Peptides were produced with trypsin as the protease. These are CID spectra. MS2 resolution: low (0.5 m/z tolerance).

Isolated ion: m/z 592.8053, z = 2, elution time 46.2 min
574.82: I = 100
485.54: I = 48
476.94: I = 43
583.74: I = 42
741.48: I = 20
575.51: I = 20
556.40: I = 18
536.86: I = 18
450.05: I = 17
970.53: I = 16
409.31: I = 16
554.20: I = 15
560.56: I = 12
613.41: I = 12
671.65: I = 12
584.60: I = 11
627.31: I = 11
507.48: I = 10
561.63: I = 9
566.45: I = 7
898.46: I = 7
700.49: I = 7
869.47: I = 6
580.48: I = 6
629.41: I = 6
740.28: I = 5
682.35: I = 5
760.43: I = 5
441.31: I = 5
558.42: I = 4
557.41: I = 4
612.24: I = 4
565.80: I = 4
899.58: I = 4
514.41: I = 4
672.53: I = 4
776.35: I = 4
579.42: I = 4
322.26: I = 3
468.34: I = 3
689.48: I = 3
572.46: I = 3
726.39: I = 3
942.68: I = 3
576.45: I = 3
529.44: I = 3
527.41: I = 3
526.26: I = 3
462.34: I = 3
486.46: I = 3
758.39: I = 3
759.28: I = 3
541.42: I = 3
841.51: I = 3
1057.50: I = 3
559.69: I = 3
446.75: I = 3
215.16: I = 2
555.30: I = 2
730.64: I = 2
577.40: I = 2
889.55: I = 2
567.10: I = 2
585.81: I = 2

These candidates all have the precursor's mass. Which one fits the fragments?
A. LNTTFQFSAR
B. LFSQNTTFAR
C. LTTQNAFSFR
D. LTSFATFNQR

C, peptide LTTQNAFSFR. b and y ion matches: 1 for A, 1 for B, 12 for C and 3 for D.

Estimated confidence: 99%
Ion assignments: 215.16 [b(2)], 322.26 [y(2)], 409.31 [y(3)], 476.94 [y(8)-H2O^2+], 485.54 [y(8)^2+], 541.42 [b(5)-NH3], 556.40 [y(4)], 557.41 [y(4) isotope], 558.42 [b(5)], 583.74 [p-H2O^2+], 627.31 [y(5)], 629.41 [b(6)], 741.48 [y(6)], 758.39 [b(7)-H2O], 869.47 [y(7)], 970.53 [y(8)]